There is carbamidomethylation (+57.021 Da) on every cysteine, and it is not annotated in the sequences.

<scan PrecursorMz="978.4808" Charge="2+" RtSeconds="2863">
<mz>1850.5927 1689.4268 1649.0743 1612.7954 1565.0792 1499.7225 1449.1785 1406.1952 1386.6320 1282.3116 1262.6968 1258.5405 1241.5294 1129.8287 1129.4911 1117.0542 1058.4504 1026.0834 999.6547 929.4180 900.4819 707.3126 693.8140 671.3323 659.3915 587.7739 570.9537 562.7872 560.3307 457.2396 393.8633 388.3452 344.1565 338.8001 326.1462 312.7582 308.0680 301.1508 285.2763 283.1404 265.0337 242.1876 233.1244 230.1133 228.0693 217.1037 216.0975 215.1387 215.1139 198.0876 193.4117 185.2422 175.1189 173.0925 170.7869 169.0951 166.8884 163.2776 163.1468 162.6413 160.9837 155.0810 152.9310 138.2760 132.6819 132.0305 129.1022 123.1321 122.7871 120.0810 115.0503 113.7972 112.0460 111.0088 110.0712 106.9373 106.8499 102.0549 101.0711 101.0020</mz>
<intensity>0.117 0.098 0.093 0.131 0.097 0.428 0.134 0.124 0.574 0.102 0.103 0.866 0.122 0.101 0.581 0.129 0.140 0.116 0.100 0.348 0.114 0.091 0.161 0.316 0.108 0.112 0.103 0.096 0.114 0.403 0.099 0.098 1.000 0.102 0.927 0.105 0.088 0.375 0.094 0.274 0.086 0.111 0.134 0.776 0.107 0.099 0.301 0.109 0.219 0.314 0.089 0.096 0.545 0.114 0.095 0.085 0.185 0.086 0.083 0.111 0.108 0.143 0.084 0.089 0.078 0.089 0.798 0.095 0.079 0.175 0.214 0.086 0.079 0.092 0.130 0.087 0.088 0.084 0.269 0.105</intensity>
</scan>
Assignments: y1 = 175.1189 | y4 = 671.3323 | y6 = 929.4180 | y7 = 1058.4504 | y8 = 1129.4911 | y9 = 1258.5405 | y10 = 1386.6320 | y10^2+ = 693.8140 | y11 = 1499.7225 | y12 = 1612.7954 | b1 = 115.0503 | b2 = 216.0975 | b3 = 344.1565 | b4 = 457.2396 | y9-17 = 1241.5294 | b2-18 = 198.0876 | b3-18 = 326.1462 | TQ internal = 230.1133 | LK internal = 242.1876 | immonium Q = 101.0711 | immonium E = 102.0549 | immonium F = 120.0810
Peptide candidates:
1. [Carbamyl]-ATQLLKEAEEEFWYR | 99%
Modifications: carbamylation on the N-terminus | Error: +2.3 ppm | Bonds covered: 11 of 14 | Precursor neutral mass: 1954.947 Da | Residues whose order the peaks leave open: F12-Y14

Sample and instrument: This one is from Homo sapiens. Experimental condition: clinical group: histologically normal; time: fetal; material: ovary; extract: basic reversed-phase peptide fractionation; method: basic reversed-phase fractionation, LTQ Orbitrap Velos; fraction: 24. Protease for the digest: trypsin. Fragment ions were generated by HCD.